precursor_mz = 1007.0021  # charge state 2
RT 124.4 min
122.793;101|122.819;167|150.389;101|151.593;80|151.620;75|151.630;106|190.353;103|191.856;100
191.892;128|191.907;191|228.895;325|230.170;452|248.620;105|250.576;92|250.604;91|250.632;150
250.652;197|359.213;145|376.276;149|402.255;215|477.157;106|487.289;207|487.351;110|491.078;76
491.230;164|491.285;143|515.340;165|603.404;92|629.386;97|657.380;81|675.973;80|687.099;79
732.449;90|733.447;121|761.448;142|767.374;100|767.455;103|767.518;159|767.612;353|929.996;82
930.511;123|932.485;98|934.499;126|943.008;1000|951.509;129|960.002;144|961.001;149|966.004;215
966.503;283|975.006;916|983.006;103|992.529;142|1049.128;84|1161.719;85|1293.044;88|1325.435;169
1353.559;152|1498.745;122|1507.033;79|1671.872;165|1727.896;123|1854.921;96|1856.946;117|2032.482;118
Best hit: (tmt)-EQGLSQM(ox)M(ox)DELNK(tmt)
Posterior probability: 0.90
Close rivals: none found
Calculated mass: 2011.9960 Da | Precursor mass error: -3.2 ppm | Explained intensity: 21% | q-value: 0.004 | Protein: UPF0342 protein BWR10_08440 (BWR10_08440, A0A0D6UEF9) | Species: Lacticaseibacillus rhamnosus | Precursor neutral mass: 2011.990 Da | Order not shown by the fragments: Q2-L4, S5-D9, L11-N12
Assignments: 376.276 (y1 +K(tmt)) | 603.404 (y3 +LN) | 732.449 (y4 +E) | 359.213 (b1 +(tmt)-E) | 657.380 (b4 +QGL) | 930.511 (y6-CH4SO) | 629.386 (a4) | 975.006 (p-CH4SO++) | 230.170 (tag ion)

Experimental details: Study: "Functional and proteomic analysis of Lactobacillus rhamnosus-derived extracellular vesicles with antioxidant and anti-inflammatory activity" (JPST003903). Taxonomy: Lacticaseibacillus rhamnosus. Sample conditions: strain: BS-Pro-8 (KCTC 15876BP); material: bacterial vesicles (extracellular vesicles and cell-derived vesicles, pooled); method: TMT 6-plex, nano-LC C18, Orbitrap Exploris 480; tmt channels: extracellular vesicles and cell-derived vesicles. Proteins were proteolysed with trypsin. The experiment used HCD for fragmentation.